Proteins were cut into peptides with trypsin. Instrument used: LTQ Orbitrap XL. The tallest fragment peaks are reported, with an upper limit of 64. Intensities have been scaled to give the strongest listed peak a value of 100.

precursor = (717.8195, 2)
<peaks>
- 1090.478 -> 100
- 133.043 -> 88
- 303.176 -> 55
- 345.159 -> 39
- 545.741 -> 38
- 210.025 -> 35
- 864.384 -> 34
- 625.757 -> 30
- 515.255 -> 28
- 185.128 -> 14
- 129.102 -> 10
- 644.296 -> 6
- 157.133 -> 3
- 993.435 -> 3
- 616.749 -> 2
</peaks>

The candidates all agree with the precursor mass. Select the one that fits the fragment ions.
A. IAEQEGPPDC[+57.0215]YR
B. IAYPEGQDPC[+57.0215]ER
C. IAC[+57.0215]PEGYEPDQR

Choice C (IAC[+57.0215]PEGYEPDQR). How many b and y ions match? 3 for A, 2 for B and 10 for C.

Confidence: near certain, 99%
Assigned peaks: 133.043 -> imm C(cam), 157.133 -> a2, 185.128 -> b2, 303.176 -> y2, 345.159 -> b3, 515.255 -> y4, 545.741 -> y9^2, 616.749 -> y10-H2O^2, 625.757 -> y10^2, 644.296 -> y5, 864.384 -> y7, 993.435 -> y8, 1090.478 -> y9